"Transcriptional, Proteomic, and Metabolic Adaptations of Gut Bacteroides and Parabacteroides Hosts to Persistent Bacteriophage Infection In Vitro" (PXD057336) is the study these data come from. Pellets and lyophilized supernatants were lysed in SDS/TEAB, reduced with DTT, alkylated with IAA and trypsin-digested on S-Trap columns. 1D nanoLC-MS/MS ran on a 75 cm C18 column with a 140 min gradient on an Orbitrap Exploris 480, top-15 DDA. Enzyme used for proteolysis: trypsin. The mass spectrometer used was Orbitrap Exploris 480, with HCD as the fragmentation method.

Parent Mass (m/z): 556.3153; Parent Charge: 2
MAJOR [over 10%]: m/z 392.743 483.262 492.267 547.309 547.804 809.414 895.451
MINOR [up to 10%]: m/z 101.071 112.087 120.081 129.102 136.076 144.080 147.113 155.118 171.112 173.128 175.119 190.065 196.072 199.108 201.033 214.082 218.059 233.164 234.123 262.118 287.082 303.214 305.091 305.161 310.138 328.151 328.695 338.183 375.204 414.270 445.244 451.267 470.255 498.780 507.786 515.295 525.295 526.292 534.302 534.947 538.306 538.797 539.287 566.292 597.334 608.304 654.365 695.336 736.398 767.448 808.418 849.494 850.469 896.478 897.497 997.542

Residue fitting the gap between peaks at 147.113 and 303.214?
The observed gap, 156.101, agrees with the residue mass of arginine (R), 156.101.

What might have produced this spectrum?
1. PTEIRPDRK, probability 99%

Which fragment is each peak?
imm. R-NH3 (112.09), y1-H2O (129.10), y1 (147.11), a2 (171.11), b2 (199.11), y2 (303.21), b3-H2O (310.14), b3 (328.15), y6(2+) (392.74), b8(2+) (483.26), y8-H2O(2+) (498.78), y8(2+) (507.79), y4 (515.30), parent-H2O(2+) (547.31), parent-NH3(2+) (547.80), b5 (597.33), y5-NH3 (654.37), y6-NH3 (767.45), b7 (809.41), y8-NH3 (997.54)

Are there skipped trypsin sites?
1, after R8.

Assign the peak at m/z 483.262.
m/z 483.262 is labelled b8(2+), which refers to the first 8 residues (PTEIRPDR), charge 2+.

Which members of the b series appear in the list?
b2, b3, b5, b7 and b8.

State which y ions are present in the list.
y1, y2, y4, y6 and y8.